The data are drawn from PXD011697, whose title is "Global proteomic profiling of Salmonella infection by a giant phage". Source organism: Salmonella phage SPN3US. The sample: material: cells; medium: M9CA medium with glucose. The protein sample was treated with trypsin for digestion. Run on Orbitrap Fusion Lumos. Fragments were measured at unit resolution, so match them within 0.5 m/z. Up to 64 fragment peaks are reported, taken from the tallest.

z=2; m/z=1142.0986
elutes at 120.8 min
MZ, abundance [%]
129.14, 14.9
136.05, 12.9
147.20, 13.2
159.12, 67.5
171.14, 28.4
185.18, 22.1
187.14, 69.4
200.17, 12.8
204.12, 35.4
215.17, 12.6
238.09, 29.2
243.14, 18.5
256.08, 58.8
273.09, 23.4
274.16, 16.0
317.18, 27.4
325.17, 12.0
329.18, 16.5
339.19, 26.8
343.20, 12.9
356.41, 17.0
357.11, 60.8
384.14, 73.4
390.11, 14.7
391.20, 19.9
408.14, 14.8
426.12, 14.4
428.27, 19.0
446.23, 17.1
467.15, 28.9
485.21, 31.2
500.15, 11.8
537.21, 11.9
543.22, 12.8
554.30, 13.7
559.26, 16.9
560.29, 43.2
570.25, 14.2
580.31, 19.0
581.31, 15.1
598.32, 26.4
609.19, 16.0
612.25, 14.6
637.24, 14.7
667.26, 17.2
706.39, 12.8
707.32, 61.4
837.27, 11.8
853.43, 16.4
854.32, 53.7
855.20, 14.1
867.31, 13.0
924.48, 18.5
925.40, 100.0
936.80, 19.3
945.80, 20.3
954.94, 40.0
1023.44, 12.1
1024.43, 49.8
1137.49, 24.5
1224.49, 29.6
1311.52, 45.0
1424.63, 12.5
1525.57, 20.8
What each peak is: y1 147.20 | a2 159.12 | b2 187.14 | y2 204.12 | b3-H2O 256.08 | y3 317.18 | b4-H2O 357.11 | y4-H2O 428.27 | y4 446.23 | y5-NH3 543.22 | b6 559.26 | y5 560.29 | b7-H2O 612.25 | y6 707.32 | y7-NH3 837.27 | y7 854.32 | y7 13C 855.20 | y8 925.40 | y18(2+) 954.94 | y9 1024.43 | y10 1137.49 | y11 1224.49 | y12 1311.52 | y13 1424.63 | y14 1525.57
Putative peptide: SVSTPSAQTLSSLVAFFNQ(deam)LGK - 0.90 or SVSTPSAQTLSSLVAFFN(deam)QLGK - 0.05
Formula: C102H163N25O34; Monoisotopic mass: 2282.1794 Da; Precursor mass error: +1.4 ppm; Matched intensity: 55%; Backbone bonds with an ion: 17 of 21; Taxon: Salmonella phage